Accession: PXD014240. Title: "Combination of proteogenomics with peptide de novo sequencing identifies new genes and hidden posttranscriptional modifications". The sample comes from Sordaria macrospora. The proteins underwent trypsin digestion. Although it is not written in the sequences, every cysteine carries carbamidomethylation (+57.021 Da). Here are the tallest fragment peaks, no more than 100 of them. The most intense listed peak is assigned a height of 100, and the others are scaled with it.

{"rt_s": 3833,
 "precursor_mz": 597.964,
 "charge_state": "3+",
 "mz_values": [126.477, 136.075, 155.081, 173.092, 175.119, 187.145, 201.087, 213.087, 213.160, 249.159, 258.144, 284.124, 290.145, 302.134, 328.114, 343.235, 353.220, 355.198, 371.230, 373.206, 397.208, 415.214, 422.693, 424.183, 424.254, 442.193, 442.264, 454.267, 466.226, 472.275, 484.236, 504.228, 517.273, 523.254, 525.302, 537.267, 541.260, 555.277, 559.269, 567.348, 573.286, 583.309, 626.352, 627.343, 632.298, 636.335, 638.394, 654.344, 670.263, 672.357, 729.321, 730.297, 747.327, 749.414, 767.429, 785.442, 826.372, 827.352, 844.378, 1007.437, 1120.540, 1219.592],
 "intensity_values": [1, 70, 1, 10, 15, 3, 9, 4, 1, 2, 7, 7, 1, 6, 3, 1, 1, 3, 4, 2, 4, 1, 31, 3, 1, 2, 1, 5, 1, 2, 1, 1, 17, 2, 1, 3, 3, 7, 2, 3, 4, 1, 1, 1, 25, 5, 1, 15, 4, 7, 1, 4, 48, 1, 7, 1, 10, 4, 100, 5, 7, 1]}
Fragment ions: 175.12 y1 +R, 290.15 y2 +D, 517.27 y4 +NL, 632.30 y5 +D, 747.33 y6 +N[+0.9840], 844.38 y7 +P, 422.69 y7++, 1007.44 y8 +Y, 504.23 y8++, 1120.54 y9 +L, 1219.59 y10 +V, 201.09 b2 +AE, 302.13 b3 +T, 415.21 b4 +I, 573.29 b6 +SA, 672.36 b7 +V, 785.44 b8 +L, 729.32 y6-H2O, 730.30 y6-NH3, 826.37 y7-H2O, 827.35 y7-NH3, 284.12 b3-H2O, 397.21 b4-H2O, 484.24 b5-H2O, 555.28 b6-H2O, 654.34 b7-H2O, 767.43 b8-H2O, 173.09 a2, 213.09 internal PN[+0.9840], 213.16 internal VL, 258.14 internal SAV, 328.11 internal PN[+0.9840]D, 371.23 internal ISAV, 373.21 internal TISA, 670.26 internal PN[+0.9840]DNLD, 136.08 Imm-Y
Best match: AETISAVLYPN[+0.9840]DNLDR, 99%
Molecular formula: C77H122N20O29 | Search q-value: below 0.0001